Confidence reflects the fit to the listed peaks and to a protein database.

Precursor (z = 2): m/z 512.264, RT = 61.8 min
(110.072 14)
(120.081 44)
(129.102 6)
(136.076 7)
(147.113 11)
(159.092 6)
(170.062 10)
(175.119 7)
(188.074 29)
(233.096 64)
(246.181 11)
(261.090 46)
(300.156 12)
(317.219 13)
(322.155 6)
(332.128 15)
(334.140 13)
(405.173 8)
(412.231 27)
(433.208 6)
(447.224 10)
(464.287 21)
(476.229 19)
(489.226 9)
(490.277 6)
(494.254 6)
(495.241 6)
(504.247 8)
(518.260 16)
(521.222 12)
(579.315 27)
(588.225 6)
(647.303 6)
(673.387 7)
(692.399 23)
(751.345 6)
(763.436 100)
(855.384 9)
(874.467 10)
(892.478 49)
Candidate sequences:
1) MEAIDFAVK	99%
PTMs: none
Elemental formula: C46H74N10O14S
Measured neutral mass: 1022.513 Da
Order not fixed by the main ion series: none
Identified fragments:
120.081 → imm(F)
129.102 → y1-H2O+
147.113 → y1+
233.096 → a2+
246.181 → y2+
261.090 → b2+
300.156 → AID internal
317.219 → y3+
332.128 → b3+
334.140 → DFA internal
433.208 → DFAV internal
447.224 → AIDF internal
464.287 → y4+
579.315 → y5+
692.399 → y6+
763.436 → y7+
874.467 → y8-H2O+
892.478 → y8+

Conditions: The sample was prepared from Moorella thermoacetica ATCC 39073. The sample: strain: ATCC 39073. Proteins were digested with trypsin. Setup: Orbitrap Fusion Lumos, HCD.